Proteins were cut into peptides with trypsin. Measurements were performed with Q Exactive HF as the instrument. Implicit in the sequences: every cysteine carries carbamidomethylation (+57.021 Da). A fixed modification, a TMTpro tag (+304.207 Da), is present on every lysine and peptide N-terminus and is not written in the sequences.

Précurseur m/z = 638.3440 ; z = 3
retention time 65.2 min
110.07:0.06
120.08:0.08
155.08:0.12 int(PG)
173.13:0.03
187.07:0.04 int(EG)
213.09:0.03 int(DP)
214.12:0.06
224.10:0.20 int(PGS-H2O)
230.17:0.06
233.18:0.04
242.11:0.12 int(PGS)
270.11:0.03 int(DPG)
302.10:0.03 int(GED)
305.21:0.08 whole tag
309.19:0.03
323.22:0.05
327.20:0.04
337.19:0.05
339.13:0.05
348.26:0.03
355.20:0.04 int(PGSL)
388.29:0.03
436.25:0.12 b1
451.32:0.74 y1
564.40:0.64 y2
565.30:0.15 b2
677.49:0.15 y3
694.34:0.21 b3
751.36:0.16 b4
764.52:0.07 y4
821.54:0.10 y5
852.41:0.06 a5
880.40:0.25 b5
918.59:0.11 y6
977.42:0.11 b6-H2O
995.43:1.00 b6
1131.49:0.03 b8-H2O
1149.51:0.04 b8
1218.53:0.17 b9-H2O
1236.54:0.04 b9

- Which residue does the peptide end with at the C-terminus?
  Lysine, written K.

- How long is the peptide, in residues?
  Residue count: 12.

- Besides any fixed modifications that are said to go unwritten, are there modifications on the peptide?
  No.

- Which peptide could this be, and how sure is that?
  MEEGEDPGSLIK
How sure: secure
Also possible: none close

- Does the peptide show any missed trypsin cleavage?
  Zero missed sites.